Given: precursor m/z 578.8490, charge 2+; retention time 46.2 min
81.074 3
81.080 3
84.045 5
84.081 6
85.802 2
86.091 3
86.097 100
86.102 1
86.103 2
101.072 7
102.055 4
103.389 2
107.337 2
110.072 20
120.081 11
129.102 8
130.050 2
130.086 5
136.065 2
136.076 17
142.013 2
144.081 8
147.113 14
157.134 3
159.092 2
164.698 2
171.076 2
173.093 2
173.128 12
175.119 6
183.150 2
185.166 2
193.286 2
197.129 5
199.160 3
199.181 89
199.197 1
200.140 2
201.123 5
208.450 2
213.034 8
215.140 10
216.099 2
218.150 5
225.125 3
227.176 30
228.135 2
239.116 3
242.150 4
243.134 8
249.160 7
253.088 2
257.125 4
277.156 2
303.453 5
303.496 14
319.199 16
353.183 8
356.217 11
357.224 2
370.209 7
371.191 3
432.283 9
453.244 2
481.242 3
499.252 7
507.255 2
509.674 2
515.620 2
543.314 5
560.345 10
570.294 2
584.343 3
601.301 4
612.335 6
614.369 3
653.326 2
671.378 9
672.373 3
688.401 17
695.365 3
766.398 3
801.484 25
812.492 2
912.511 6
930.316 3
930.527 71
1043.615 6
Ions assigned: 84.045: immonium E-H2O | 84.081: immonium K-NH3 | 86.097: immonium L/I | 101.072: immonium Q | 102.055: immonium E | 129.102: y1-H2O | 130.086: y1-NH3 | 147.113: y1 | 173.093: internal TA | 197.129: internal IT-H2O | 199.181: a2 | 200.140: y2-H2O | 201.123: y2-NH3 | 215.140: internal IT | 218.150: y2 | 225.125: internal IE-H2O | 227.176: b2 | 242.150: internal LQ | 243.134: internal IE | 257.125: internal QQ | 319.199: y3 | 353.183: internal ELQ-H2O | 356.217: b3 | 370.209: internal LQQ | 371.191: internal ELQ | 432.283: y4 | 499.252: internal ELQQ | 543.314: y5-NH3 | 560.345: y5 | 671.378: y6-NH3 | 688.401: y6 | 801.484: y7 | 912.511: y8-H2O | 930.527: y8 | 1043.615: y9
Peptide call: LIELQQITAK
How sure: very strong, 99%
PTMs: none | Mass error: -2.5 ppm | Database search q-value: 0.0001 | Protein match: ubiquitinyl hydrolase 1 (Otud6, Q8MRW3) | Residues: 157-166 | Protein's organism: Drosophila melanogaster | Order not shown by the fragments: none

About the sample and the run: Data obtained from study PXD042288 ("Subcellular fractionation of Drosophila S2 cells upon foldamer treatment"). The sample was sourced from Drosophila melanogaster. Recorded for this sample: material: cultured cells; medium: Schneider's Drosophila medium; time: 48 h. Enzymatic digestion was performed using trypsin. Instrument = Q Exactive HF; fragmentation = HCD.